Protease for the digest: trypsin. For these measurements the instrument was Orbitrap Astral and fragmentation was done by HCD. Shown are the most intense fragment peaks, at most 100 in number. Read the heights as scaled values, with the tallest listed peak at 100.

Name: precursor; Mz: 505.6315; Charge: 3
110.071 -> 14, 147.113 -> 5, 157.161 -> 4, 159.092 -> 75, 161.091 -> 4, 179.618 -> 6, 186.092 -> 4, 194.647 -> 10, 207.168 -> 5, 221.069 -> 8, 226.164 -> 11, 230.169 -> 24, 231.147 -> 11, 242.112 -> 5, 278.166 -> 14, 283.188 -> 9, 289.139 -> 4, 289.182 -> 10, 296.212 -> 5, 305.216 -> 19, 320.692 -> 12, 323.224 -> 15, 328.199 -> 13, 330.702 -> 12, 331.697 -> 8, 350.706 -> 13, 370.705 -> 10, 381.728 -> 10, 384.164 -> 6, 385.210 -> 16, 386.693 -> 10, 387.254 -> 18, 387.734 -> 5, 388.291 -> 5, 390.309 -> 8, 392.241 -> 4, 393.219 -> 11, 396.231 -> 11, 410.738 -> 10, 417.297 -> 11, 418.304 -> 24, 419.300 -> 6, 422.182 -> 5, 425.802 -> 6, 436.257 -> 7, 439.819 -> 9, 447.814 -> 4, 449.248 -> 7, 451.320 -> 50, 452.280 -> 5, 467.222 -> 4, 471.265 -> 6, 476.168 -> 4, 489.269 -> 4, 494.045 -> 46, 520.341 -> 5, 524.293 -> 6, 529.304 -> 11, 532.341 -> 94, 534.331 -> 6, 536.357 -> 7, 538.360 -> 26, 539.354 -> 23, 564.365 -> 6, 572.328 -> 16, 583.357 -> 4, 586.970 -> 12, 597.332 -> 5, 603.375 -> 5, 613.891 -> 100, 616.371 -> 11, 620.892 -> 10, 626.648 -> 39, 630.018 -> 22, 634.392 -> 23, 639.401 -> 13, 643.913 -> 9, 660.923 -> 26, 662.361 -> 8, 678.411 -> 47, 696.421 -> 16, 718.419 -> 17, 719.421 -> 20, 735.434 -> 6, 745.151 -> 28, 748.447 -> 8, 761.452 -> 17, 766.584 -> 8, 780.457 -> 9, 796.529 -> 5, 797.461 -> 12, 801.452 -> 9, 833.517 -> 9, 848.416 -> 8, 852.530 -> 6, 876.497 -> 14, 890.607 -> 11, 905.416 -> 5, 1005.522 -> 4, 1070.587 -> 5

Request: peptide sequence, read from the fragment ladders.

The 3+ precursor at m/z 505.6315 corresponds to a neutral mass of 1513.873 Da.

y fragments, read from the C-terminus, starting with one water and one proton (19.018):
y1 451.320: +432.302 = K(+304.21)
y2 538.360: +87.040 = S
y3 639.401: +101.041 = T
y4 696.421: +57.020 = G
y5 797.461: +101.040 = T
How far from the last y ion to MH+? 717.42 = an unresolved gap

Stepping through the b ions from the N-terminus, beginning from a proton (1.007):
b1 418.304: +417.297 = L/I with the terminal +304.21
b2 532.341: +114.037 = N
b3 718.419: +186.078 = W
b5 876.497: +158.078 = a gap, perhaps A + S, or G + T
The last b ion falls 620.37 short of MH+ minus water, which corresponds to an unresolved gap

Calculated mass 1513.875 Da; matched peptide [TMTpro]-LNWTGTSK[TMTpro]. The mass differences alone cannot distinguish L from I.

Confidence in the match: very strong, 99%
Peak assignments:
mz,ion
159.092,immonium W
226.164,y1(2+)
305.216,cleaved tag
390.309,a1
418.304,b1
451.320,y1
520.341,y2-H2O
532.341,b2
538.360,y2
639.401,y3
678.411,y4-H2O
696.421,y4
718.419,b3
797.461,y5
801.452,b4-H2O
876.497,b5